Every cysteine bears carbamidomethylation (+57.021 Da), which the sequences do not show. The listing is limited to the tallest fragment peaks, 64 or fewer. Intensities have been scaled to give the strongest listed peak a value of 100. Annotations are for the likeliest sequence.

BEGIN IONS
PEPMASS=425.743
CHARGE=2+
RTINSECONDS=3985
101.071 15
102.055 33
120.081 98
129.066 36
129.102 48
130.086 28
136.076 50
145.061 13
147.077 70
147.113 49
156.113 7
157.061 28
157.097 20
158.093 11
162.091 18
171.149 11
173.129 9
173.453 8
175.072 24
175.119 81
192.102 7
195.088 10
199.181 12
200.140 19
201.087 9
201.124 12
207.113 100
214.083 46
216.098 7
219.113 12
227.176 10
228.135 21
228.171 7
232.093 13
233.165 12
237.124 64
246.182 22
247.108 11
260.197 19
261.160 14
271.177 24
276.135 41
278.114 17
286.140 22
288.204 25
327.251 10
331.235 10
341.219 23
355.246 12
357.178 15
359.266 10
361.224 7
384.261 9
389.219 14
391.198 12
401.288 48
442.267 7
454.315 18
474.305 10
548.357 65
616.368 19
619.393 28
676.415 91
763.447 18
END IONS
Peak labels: 101.07 (int. GA-CO) | 120.08 (imm F) | 129.07 (int. GA) | 145.06 (int. SG) | 147.08 (a2) | 157.06 (b2-H2O) | 158.09 (y1-NH3) | 175.07 (b2) | 175.12 (y1) | 199.18 (int. LI-CO) | 214.08 (b3-H2O) | 216.10 (int. SGA) | 219.11 (int. AF) | 227.18 (int. LI) | 232.09 (b3) | 233.17 (int. FL-CO) | 261.16 (int. FL) | 271.18 (y2-NH3) | 276.14 (int. GAF) | 288.20 (y2) | 384.26 (y3-NH3) | 389.22 (int. GAFL) | 401.29 (y3) | 548.36 (y4) | 619.39 (y5) | 676.42 (y6) | 763.45 (y7)
Possible identities:
#1 SSGAFLIR | confident
Modifications: none | Chemical formula: C38H63N11O11 | Backbone bonds with an ion: 7 of 7 | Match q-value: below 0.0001 | Organism: Fusobacterium nucleatum | Precursor neutral mass: 849.471 Da | Order taken from the database: none

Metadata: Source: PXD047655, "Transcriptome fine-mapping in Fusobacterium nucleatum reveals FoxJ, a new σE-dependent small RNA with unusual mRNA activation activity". The sample was taken from Fusobacterium nucleatum subsp. nucleatum ATCC 23726. Sample details: strain: ATCC 23726; material: cells; genome: NZ_CP028109.1. Digest: trypsin. Measured on Orbitrap Fusion (HCD).